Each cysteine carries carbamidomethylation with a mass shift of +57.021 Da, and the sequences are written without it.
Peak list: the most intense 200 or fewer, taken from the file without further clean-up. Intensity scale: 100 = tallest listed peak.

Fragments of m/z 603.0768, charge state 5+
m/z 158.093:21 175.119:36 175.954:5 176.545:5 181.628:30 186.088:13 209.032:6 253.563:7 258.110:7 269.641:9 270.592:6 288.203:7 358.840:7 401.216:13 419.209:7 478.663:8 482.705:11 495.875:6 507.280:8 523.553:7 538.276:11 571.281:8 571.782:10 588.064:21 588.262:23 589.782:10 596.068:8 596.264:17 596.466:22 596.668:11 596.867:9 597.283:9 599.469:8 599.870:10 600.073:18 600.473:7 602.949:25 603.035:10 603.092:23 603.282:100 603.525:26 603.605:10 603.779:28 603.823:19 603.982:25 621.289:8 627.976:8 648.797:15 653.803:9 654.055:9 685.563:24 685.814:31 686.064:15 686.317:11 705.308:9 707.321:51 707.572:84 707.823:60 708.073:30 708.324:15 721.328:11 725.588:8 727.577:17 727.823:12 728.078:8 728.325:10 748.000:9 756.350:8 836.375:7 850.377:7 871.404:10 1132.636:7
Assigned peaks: 175.119 [y1]; 401.216 [y3]; 538.276 [y4]; 269.641 [y4^2+]; 648.797 [y11^2+]; 836.375 [y14^2+]; 186.088 [b2]; 158.093 [a2]; 599.469 [prec-18^5+]
First choice: NASEESQHKDTLCSKDDASELQHPER, probability 90%
Elemental formula: C120H191N39O50S; Calculated mass: 3010.3323 Da; Matched intensity: 11%; Bond coverage: 6 of 25; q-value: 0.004; Protein: Serum response factor-binding protein 1 (Srfbp1, A0A3L7I6E9); Position in protein: 148-173

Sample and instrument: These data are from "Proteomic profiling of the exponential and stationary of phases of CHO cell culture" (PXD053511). The sample originates from Cricetulus griseus. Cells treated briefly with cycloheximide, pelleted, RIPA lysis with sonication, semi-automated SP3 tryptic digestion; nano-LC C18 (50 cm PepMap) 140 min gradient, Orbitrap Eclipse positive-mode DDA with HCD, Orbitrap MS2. Conditions of this sample: strain: CHO-K1GS (non-antibody producing); material: cell pellet; medium: CD FortiCHO with 4 mM L-glutamine; treatment: cycloheximide before harvest; dose: 100 µg/ml for 5 min; time: 96 h (exponential phase). Digestion enzyme: trypsin. The instrument in this experiment was Orbitrap Eclipse; ions were fragmented by HCD.